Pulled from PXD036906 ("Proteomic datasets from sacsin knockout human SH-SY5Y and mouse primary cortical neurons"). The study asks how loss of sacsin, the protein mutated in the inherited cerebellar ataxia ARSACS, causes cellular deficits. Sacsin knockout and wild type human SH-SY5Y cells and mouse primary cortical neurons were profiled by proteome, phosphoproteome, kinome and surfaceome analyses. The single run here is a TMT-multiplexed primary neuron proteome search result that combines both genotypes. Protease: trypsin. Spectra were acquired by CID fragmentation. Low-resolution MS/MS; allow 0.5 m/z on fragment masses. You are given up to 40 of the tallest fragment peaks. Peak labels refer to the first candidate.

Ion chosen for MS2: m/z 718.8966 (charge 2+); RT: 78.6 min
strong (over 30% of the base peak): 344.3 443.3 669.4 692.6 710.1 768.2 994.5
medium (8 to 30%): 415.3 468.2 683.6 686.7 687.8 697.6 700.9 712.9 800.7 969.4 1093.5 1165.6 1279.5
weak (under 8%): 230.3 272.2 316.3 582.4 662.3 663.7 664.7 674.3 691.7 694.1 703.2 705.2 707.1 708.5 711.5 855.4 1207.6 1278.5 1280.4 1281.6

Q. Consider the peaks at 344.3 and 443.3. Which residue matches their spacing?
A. The separation is 99.0, consistent with valine (V) at residue mass 99.1.

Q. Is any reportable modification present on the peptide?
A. Yep: a TMT 6/10/11-plex tag on the N-terminus.

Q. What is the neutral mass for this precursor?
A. First m/z − 1.00728, then × 2: 1435.779 Da.

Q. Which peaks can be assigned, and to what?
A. 272.2 [y2]; 316.3 [a1]; 344.3 [b1]; 415.3 [a2]; 443.3 [b2]; 468.2 [y4]; 582.4 [y5]; 669.4 [b4]; 710.1 [prec-H2O++]; 768.2 [y6]; 855.4 [b5]; 969.4 [b6]; 994.5 [y8]; 1093.5 [y9]; 1165.6 [b8]

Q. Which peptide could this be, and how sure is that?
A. (+229.16)-NVPEWNPVPR (almost certain)

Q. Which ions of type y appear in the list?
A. y2, y4, y5, y6, y8 and y9.

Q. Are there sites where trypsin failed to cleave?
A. No missed cleavages.

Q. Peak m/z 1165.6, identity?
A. You are looking at b8 at m/z 1165.6, which corresponds to the first 8 residues (NVPEWNPV), charge 1+.

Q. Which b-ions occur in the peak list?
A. b1, b2, b4, b5, b6 and b8.